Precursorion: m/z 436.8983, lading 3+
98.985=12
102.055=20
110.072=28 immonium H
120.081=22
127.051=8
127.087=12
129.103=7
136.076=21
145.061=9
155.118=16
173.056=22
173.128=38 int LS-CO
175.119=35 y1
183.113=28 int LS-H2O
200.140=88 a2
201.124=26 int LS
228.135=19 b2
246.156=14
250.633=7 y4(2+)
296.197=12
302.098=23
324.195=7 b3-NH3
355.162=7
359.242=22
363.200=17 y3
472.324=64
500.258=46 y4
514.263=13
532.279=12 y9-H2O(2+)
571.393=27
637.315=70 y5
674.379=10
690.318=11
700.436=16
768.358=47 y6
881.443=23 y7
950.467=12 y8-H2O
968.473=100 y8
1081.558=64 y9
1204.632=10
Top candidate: NLLSLMHHSTR
Confidence: almost certain, 99%
Calculated mass: 1307.6768 Da | Matched intensity: 64% | Protein: Ornithine carbamoyltransferase, catabolic (arcB, P08308) | Organism: Pseudomonas aeruginosa | Observed mass: 1307.673 Da | Order taken from the database: N1-L2, S9-T10

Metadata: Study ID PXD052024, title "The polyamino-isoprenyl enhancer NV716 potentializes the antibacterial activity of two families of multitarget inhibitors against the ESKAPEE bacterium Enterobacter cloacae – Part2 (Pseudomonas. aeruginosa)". Source organism: Pseudomonas aeruginosa BWHPSA046. Proteolysis was carried out with trypsin. Acquisition was done on Q Exactive Plus. Fragment peaks have been charge-reduced to 1+ wherever their charge could be determined.